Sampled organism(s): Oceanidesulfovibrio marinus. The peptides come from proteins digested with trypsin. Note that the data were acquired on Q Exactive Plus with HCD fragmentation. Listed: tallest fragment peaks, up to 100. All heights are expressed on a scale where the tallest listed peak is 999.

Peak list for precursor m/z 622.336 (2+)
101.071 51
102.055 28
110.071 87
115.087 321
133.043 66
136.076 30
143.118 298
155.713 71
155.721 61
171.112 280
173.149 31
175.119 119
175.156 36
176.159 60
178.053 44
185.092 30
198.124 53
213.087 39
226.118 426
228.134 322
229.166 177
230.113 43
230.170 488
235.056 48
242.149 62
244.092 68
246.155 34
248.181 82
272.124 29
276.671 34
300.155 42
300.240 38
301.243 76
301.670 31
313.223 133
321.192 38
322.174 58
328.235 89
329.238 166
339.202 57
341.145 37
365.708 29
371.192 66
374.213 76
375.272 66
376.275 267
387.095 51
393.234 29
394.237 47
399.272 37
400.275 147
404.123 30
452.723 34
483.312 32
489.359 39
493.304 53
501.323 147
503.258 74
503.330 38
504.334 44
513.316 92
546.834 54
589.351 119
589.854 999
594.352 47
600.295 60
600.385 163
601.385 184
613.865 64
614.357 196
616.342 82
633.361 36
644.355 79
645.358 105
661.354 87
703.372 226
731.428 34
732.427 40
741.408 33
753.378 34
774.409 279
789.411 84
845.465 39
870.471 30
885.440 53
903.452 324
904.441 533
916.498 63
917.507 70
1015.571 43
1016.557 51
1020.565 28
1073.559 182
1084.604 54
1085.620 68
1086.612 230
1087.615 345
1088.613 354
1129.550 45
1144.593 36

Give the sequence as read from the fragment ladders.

Given a precursor m/z of 622.336 and a charge of 2+, the neutral mass equals 1242.657 Da.

Reading the y ions from the C-terminus, with water plus a proton (19.018) as the start:
y1 175.119: +156.101 = R
y2 246.155: +71.036 = A
y3 374.213: +128.058 = Q
y4 503.258: +129.045 = E
y5 616.342: +113.084 = L/I
y6 703.372: +87.030 = S
y7 774.409: +71.037 = A
y8 903.452: +129.043 = E
y10 1073.559: +170.107 = a gap, perhaps A + V, or G + L/I
y11 1144.593: +71.034 = A
Intact peptide (MH+) less the final y ion: 99.07 = V

In the b series, reading runs from the N-terminus and begins at a proton (1.007):
b2 171.112: +170.105 = a gap, perhaps A + V, or G + L/I
b3 228.134: +57.022 = G
b ion 741.408: +513.274 = an unassigned stretch

Joining the ladders at b 228.134 and y 903.452: 113.09 = L/I

matched_peptide = VAGLEASLEQAR; calculated_mass = 1242.657 Da. These steps cannot tell L from I.

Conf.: confident
Matched peaks: 903.452 -> y8, 228.134 -> b3, 143.118 -> a2, 171.112 -> b2, 774.409 -> y7, 703.372 -> y6, 1073.559 -> y10, 175.119 -> y1, 616.342 -> y5, 374.213 -> y3, 503.258 -> y4, 371.192 -> LEQ internal, 242.149 -> AGL internal, 885.440 -> y8-H2O, 101.071 -> imm(Q), 300.155 -> GLE internal, 1144.593 -> y11, 246.155 -> y2, 741.408 -> b8, 102.055 -> imm(E)